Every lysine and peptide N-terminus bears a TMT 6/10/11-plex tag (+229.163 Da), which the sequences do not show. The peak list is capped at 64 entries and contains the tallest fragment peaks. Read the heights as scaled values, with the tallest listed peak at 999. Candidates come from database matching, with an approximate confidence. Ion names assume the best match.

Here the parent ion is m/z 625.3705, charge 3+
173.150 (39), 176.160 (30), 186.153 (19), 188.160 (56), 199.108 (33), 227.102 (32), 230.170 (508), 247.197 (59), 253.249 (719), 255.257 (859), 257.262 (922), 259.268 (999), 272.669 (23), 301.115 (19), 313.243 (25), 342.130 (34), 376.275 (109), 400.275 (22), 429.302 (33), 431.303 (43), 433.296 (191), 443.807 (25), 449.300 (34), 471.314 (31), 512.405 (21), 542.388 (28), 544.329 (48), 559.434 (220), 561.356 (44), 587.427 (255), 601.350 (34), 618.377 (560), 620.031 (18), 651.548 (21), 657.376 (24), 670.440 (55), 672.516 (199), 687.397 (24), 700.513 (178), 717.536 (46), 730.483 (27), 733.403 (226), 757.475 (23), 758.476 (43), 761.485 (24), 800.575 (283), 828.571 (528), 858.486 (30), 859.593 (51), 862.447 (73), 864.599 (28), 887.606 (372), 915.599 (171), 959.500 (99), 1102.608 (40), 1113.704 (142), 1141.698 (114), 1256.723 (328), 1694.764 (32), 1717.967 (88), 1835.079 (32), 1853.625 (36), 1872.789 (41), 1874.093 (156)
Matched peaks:
m/z 618.377: y(4)
m/z 828.571: b(3)
m/z 230.170: whole tag
m/z 887.606: a(4)
m/z 1256.723: b(7)
m/z 800.575: a(3)
m/z 587.427: b(1)
m/z 733.403: y(5)
m/z 559.434: a(1)
m/z 672.516: a(2)
m/z 433.296: y(2)
m/z 700.513: b(2)
m/z 915.599: b(4)
m/z 1874.093: parent
m/z 1113.704: a(6)
m/z 1141.698: b(6)
m/z 376.275: y(1)
m/z 959.500: y(7)
m/z 862.447: y(6)
m/z 544.329: y(3)-NH3
m/z 561.356: y(3)
m/z 342.130: internal PED
m/z 601.350: y(4)-NH3
m/z 449.300: b(4)-H2O²⁺
m/z 657.376: b(8)²⁺
m/z 272.669: y(3)-NH3²⁺
m/z 301.115: internal DGQ
Peptide: KLQSPEDGQGK
Posterior probability: 99%
Modifications: only the fixed ones; Monoisotopic mass: 1873.0878 Da; Precursor error: +1.0 ppm; Cleavages seen: 10 of 10; Precursor neutral mass: 1873.090 Da

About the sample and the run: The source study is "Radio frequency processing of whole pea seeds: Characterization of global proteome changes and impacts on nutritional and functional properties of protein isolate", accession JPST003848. The sample was obtained from Lathyrus oleraceus subsp. oleraceus. The peptides come from proteins digested with trypsin. What were the spectra measured on? Q Exactive.